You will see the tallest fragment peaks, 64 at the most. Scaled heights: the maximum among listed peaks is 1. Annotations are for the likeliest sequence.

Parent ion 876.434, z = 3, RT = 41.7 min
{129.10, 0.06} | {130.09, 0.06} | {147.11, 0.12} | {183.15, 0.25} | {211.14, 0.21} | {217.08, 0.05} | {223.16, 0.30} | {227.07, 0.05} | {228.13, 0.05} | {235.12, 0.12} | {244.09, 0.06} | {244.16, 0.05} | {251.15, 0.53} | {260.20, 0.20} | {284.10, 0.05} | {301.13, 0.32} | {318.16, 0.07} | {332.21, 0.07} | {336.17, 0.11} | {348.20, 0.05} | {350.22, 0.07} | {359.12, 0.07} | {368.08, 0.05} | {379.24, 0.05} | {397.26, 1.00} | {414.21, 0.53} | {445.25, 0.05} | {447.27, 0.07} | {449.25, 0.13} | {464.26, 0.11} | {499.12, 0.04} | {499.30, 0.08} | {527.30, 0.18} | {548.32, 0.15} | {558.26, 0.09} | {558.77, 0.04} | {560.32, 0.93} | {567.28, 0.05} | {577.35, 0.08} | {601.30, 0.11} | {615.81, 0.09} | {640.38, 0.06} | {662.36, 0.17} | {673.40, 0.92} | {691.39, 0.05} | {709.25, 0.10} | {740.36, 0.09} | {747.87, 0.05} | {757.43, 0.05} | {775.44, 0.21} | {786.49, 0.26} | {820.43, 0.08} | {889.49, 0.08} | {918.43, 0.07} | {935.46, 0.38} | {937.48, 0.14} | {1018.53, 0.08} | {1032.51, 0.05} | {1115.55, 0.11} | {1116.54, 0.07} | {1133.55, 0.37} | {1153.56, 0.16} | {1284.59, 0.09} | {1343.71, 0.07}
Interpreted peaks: y1-H2O (129.10), y1-NH3 (130.09), y1 (147.11), int PL-CO (183.15), int PL (211.14), int SE (217.08), int HL-CO (223.16), int NL (228.13), int PH (235.12), int NE (244.09), int HL (251.15), y2 (260.20), int YH (301.13), b3-H2O (318.16), b3 (336.17), int PHL (348.20), int HLV (350.22), int NED (359.12), int SEC[+47.9847] (368.08), y3-H2O (379.24), y3 (397.26), int LYH (414.21), b8(2+) (445.25), int PHLV (447.27), b4 (449.25), int HLVN (464.26), int MSEC[+47.9847] (499.12), int LLYH (527.30), b5 (548.32), int PLMSE (558.26), b10-NH3(2+) (558.77), y4 (560.32), b10(2+) (567.28), b11(2+) (615.81), b6 (662.36), y5 (673.40), int PLMSEC[+47.9847] (709.25), y12(2+) (747.87), b7-H2O (757.43), b7 (775.44), y6 (786.49), b8 (889.49), y7 (937.48), b9 (1018.53), b10-H2O (1115.55), b10-NH3 (1116.54), b10 (1133.55), y9 (1153.56), y10 (1284.59), b12 (1343.71)
Rank 1: TPHLVNLNEDPLMSEC[+47.9847]LLYHIK
Certainty: good
Competing matches: none
Molecular formula: C115H183N29O37S2
Order not fixed by the main ion series: T1-H3, S14-E15

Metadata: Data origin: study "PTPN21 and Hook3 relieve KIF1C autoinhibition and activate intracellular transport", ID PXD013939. Origin (species): Homo sapiens. Conditions of this sample: material: purified recombinant KIF1C-GFP with PTPN21 FERM domain; treatment: PTPN21 FERM domain; salt: 150 mM NaCl. Digestion protease: trypsin. Spectra from Orbitrap Fusion.